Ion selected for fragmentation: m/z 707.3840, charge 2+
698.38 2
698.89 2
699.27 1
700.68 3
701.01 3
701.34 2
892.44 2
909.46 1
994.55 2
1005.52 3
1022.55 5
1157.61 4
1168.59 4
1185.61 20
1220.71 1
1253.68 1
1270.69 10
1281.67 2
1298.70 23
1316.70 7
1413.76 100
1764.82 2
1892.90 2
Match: RPREQNGAIYLP, probability 90%
Calculated monoisotopic mass: 1412.7524 Da | Bond coverage: 4 of 11 | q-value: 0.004 | Protein match: Major histocompatibility complex class I-related protein 1 (MR1, Q95460) | Location: 326-337 | Species: Homo sapiens | Order taken from the database: R1-A8
Explained peaks:
698.38  precursor-H2O 2+
892.44  b8-NH3
909.46  b8
994.55  a9
1005.52  b9-NH3
1022.55  b9
1157.61  a10
1168.59  b10-NH3
1185.61  b10
1270.69  a11
1281.67  b11-NH3
1298.70  b11
1413.76  precursor

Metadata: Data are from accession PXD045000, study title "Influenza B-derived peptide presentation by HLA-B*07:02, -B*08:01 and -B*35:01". The sample analysed here came from Homo sapiens. Sample details: strain: C1R.B*07:02; material: B-lymphoblastoid cells; genotype: transfected with HLA-B*07:02; treatment: uninfected; extract: HLA class I peptides immunopurified with W6/32 antibody; fraction: pool 7. Digestion protocol: none (no protease). Spectra were acquired on Q Exactive.